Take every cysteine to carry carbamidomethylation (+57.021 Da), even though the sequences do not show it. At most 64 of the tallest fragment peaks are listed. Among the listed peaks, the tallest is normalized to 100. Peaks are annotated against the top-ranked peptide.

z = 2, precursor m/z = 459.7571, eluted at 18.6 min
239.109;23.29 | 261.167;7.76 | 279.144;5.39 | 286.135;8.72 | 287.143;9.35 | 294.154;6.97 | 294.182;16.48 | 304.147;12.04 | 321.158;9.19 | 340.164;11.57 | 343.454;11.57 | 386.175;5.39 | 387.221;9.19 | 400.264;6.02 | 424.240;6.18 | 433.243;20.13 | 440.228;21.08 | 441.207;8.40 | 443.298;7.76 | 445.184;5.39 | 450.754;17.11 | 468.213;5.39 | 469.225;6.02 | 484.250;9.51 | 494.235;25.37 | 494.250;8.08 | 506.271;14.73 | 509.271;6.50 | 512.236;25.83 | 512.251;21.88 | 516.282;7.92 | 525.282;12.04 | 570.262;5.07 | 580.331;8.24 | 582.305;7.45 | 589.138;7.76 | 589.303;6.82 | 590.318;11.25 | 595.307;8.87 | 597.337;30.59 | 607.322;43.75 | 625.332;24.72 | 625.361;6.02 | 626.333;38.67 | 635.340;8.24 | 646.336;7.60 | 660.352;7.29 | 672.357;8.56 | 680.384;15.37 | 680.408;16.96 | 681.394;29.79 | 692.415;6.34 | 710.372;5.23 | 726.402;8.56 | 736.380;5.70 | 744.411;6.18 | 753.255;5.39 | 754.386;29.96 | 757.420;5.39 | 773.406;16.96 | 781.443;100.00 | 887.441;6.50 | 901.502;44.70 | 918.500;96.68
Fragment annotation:
- 294.18: y2
- 680.41: y6
- 781.44: y7
- 340.16: b3
- 441.21: b4
- 512.25: b5
- 625.33: b6
- 494.24: b5-H2O
- 607.32: b6-H2O
- 754.39: b7-H2O
- 484.25: a5
- 597.34: a6
- 450.75: parent-H2O²⁺
- 433.24: internal-TALF
Leading candidate: HTTTALFK (high)
Mods: none
Calculated mass: 917.4971 Da
Mass error: +2.8 ppm
Intensity explained: 38%
Bonds covered: 6 of 7
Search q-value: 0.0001
Neutral mass: 917.500 Da

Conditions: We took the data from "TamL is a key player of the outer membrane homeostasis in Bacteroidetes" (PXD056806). The sample is from Flavobacterium johnsoniae. Sample conditions: medium: CYE medium. The digesting enzyme was trypsin. MS instrument: timsTOF Pro.